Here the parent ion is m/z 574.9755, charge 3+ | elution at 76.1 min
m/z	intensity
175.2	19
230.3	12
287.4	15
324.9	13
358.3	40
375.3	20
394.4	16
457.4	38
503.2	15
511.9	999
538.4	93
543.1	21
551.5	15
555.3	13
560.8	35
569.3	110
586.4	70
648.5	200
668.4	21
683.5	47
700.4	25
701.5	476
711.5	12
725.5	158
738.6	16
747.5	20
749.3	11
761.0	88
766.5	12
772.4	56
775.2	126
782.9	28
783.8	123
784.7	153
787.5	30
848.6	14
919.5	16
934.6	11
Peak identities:
| m/z | ion |
|---|---|
| 648.5 | y5 |
| 511.9 | y8++ +AFR |
| 358.3 | b1 +[TMT6plex]-Q |
| 457.4 | b2 +V |
| 586.4 | b3 +E |
| 701.5 | b4 +D |
| 772.4 | b5 +A |
| 538.4 | b7++ +FR |
| 668.4 | b9++ +PY |
| 725.5 | b10++ +N |
| 775.2 | b11++ +V |
| 787.5 | y6-NH3 |
Top candidate: [TMT6plex]-QVEDAFRPYNVR
Confidence: high
Modifications: a TMT 6/10/11-plex tag on the N-terminus
Mass error: -0.3 ppm
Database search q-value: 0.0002
Taxon: Paratrimastix pyriformis

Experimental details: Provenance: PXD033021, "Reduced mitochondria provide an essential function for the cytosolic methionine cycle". Taxonomy: Paratrimastix pyriformis. Sample details: material: cells; tmt channels: differential centrifugation subcellular fractions (LOPIT). Proteins were digested with trypsin. The peptide ions were fragmented by CID; the mass spectrometer was Orbitrap Fusion. Fragment m/z values are accurate only to about 0.5.